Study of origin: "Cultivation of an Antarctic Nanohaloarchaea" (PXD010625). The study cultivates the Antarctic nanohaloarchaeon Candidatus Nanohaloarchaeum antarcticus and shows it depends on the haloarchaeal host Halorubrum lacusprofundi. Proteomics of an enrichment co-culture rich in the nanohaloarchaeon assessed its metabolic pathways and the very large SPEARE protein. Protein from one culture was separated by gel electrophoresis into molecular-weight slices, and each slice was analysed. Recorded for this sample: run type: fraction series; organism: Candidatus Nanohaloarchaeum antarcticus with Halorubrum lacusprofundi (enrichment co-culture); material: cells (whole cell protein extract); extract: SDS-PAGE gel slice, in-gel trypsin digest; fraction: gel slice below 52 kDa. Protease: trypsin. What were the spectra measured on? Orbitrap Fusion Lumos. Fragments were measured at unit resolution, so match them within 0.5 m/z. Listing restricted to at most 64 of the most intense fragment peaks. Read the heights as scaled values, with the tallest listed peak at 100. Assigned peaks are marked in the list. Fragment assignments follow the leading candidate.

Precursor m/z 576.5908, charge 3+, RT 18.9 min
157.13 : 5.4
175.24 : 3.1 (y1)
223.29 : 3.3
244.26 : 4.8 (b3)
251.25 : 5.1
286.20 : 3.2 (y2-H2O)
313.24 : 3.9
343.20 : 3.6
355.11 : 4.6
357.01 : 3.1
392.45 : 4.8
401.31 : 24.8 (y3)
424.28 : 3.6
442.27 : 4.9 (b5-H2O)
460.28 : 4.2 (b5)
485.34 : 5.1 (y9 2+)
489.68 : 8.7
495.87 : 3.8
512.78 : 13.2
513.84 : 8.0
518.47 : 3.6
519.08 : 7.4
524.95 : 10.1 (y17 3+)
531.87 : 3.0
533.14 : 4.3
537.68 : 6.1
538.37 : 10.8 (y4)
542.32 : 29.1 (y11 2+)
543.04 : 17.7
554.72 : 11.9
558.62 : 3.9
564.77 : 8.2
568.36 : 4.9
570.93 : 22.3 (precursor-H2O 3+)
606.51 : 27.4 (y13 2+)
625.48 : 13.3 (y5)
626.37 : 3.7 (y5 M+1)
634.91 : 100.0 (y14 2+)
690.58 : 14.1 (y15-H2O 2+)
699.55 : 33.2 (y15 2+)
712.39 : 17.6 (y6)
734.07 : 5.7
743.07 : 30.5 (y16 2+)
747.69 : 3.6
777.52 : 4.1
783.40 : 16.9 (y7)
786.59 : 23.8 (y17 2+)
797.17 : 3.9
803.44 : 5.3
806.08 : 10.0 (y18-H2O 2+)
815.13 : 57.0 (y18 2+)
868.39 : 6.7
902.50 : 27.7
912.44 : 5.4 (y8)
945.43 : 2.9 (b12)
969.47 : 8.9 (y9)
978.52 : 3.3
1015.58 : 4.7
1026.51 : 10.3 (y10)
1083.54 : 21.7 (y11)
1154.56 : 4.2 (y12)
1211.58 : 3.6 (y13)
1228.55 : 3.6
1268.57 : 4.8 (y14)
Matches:
1. VGSSEGGAGGGEASSHPER, probability 0.99
Mass error: -0.1 ppm; Share of listed intensity explained: 72%; Bond coverage: 17 of 18; Neutral mass: 1726.751 Da; Order not fixed by the main ion series: P17-E18